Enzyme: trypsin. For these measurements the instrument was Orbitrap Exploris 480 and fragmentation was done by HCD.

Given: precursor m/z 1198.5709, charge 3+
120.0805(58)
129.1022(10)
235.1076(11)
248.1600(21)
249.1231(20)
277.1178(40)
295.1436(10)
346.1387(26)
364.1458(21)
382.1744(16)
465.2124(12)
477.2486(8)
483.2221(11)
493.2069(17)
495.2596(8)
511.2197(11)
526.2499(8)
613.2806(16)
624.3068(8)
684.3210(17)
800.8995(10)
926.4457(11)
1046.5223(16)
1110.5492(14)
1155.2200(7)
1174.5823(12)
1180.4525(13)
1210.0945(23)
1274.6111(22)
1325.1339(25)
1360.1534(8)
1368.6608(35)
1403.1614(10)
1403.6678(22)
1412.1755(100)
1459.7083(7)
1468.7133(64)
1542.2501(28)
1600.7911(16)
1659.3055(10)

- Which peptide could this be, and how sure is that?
  FESFFLSSTEAQQSYLQGFSRNILEASYDTK [high]

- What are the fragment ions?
  120.0805	immonium F
129.1022	y1-H2O
235.1076	int SF
248.1600	y2
249.1231	a2
277.1178	b2
295.1436	int FF
346.1387	b3-H2O
364.1458	b3
382.1744	int SFF
483.2221	a4
493.2069	b4-H2O
495.2596	int SFFL
511.2197	b4
526.2499	y4
613.2806	y5
684.3210	y6
800.8995	y14++
926.4457	y8
1046.5223	y18++
1110.5492	y19++
1174.5823	y20++
1210.0945	y21++
1274.6111	y22++
1325.1339	y23++
1360.1534	y24-NH3++
1368.6608	y24++
1403.1614	y25-H2O++
1403.6678	y25-NH3++
1412.1755	y25++
1459.7083	y26-H2O++
1468.7133	y26++
1542.2501	y27++
1600.7911	y14
1659.3055	y29++